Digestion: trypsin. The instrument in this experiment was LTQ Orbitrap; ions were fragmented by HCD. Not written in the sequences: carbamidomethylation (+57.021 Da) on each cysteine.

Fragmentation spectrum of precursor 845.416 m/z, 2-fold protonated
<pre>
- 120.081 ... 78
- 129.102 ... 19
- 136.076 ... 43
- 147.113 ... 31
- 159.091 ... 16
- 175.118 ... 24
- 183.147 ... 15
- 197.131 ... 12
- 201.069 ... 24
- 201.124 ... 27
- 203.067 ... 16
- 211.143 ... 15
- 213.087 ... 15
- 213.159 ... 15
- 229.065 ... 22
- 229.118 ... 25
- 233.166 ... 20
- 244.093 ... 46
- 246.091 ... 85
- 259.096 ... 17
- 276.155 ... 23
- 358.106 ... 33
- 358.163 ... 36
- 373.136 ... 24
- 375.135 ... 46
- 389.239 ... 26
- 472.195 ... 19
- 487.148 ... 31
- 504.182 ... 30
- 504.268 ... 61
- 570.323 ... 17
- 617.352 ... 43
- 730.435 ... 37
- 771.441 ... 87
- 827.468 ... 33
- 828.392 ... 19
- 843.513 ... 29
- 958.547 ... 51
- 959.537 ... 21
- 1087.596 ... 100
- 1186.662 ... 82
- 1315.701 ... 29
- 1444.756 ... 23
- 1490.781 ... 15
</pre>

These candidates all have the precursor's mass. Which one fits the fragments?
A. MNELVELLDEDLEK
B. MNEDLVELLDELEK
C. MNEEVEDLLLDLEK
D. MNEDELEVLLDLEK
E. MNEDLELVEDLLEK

Answer: C, MNEEVEDLLLDLEK. Compare the matched b and y ions: 8 for A, 8 for B, 15 for C, 11 for D and 10 for E.

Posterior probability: 0.99
Annotated peaks: 129.102 y1-H2O | 147.113 y1 | 201.124 EV-CO internal | 229.065 b2-NH3 | 229.118 EV internal | 244.093 NE internal | 246.091 b2 | 276.155 y2 | 358.106 b3-NH3 | 358.163 EEV internal | 373.136 NEE internal | 375.135 b3 | 389.239 y3 | 487.148 b4-NH3 | 504.182 b4 | 504.268 y4 | 617.352 y5 | 730.435 y6 | 843.513 y7 | 958.547 y8 | 1087.596 y9 | 1186.662 y10 | 1315.701 y11 | 1444.756 y12